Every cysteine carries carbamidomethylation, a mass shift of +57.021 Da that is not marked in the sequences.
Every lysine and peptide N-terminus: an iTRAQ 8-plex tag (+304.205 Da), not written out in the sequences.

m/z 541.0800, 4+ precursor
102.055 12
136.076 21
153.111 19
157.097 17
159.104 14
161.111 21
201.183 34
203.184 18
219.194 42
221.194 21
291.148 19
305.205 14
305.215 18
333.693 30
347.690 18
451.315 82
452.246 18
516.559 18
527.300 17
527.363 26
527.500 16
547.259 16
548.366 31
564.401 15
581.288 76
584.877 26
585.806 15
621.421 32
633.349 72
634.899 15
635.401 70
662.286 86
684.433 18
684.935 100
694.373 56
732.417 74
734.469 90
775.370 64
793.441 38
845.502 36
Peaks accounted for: 451.315 [y1 +K], 564.401 [y2 +L], 621.421 [y3 +G], 527.363 [y4^2 +K], 584.877 [y5^2 +D], 635.401 [y6^2 +T], 684.935 [y7^2 +V], 734.469 [y8^2 +V], 452.246 [b1 +M(ox)], 581.288 [b2 +E], 694.373 [b3 +I], 793.441 [b4 +V], 102.055 [Imm-E], 305.215 [intact tag]
Plausible peptides:
* M(ox)EIVVTDKGLK, 99%
Modifications: oxidation on M1 | Molecular formula: C75[13C]21H169N22[15N]3O27S | Monoisotopic mass: 2160.2956 Da | Precursor mass error: -2.2 ppm | Share of listed intensity explained: 46% | Cleavages seen: 10 of 10 | Neutral mass: 2160.291 Da | Order taken from the database: none

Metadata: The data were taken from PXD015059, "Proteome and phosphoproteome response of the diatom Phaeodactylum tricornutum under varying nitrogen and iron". Sample origin: Phaeodactylum tricornutum. Acquisition was done on LTQ Orbitrap Velos.